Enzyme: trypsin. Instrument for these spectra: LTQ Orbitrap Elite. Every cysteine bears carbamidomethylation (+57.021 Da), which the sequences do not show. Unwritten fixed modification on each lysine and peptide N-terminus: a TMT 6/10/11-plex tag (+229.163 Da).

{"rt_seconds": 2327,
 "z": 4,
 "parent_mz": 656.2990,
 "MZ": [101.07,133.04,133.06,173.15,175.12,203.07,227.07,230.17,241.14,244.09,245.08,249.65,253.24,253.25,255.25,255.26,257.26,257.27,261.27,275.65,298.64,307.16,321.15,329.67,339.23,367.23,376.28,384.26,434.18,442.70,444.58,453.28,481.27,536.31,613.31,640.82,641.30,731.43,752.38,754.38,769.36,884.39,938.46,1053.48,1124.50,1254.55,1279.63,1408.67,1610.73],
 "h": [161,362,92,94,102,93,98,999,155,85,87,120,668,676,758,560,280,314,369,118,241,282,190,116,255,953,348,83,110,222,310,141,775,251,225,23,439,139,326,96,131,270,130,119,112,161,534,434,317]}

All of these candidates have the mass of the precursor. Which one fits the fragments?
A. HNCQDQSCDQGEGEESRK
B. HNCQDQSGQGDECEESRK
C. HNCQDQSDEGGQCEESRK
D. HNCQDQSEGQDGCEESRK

C. Matched ions (b and y): 10 for A, 10 for B, 12 for C and 10 for D.

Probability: 99%
Interpreted peaks: tag ion 230.17; b1 367.23; b2 481.27; y9 1279.63; b3 641.30; y10 1408.67; imm(C(cam)) 133.04; y1 376.28; y12 1610.73; b5 884.39; a1 339.23; a3 613.31; b5^2+ 442.70; b3^2+ 321.15; imm(Q) 101.07; b2^2+ 241.14; a2 453.28; y4-NH3 731.43; b4 769.36; b5-NH3^2+ 434.18; internal-DE-H2O 227.07; internal-SD 203.07; internal-DE 245.08; internal-QD 244.09